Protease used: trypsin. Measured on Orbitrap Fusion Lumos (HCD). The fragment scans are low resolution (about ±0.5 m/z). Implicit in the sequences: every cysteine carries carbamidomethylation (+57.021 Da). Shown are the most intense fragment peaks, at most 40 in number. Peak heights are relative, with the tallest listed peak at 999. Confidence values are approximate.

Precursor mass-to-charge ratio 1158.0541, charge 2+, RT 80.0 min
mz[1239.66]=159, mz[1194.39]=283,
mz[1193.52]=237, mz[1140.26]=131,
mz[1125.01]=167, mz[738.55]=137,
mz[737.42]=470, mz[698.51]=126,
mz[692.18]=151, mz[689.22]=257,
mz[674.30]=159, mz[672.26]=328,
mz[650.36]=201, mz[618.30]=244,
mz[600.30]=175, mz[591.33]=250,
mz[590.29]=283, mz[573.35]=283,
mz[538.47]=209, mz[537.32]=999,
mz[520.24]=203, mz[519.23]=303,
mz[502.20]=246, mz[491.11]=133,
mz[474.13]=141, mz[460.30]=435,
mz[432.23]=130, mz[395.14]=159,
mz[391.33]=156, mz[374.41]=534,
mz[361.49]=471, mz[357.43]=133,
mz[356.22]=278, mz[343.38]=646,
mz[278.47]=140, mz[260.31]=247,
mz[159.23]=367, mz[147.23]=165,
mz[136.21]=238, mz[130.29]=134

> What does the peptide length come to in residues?
A total of 21 residues.

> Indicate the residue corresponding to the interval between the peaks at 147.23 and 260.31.
The residue matching the gap of 113.08 is leucine or isoleucine (L/I), residue mass 113.08.

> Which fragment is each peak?
- 147.23: y1
- 260.31: y2
- 374.41: y3
- 537.32: y4
- 650.36: y5
- 737.42: y6
- 1239.66: y10
- 356.22: b4
- 519.23: b5
- 618.30: b6
- 689.22: b7
- 502.20: b5-17
- 600.30: b6-18
- 672.26: b7-17
- 590.29: a6
- 136.21: immonium Y
- 538.47: y4 M+1
- 738.55: y6 M+1

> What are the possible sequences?
PSGNYVACGGLDNICSIYNLK
Assignment confidence: 0.90

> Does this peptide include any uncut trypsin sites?
No, none.

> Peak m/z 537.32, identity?
Identity of m/z 537.32: y4 - the last 4 residues (YNLK), charge 1+.

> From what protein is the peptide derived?
Guanine nucleotide-binding protein subunit beta-4 (GNB4, Q9HAV0, Homo sapiens), residues 107 to 127 (shared; other genes: 3).

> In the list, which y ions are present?
y1, y2, y3, y4, y5, y6 and y10.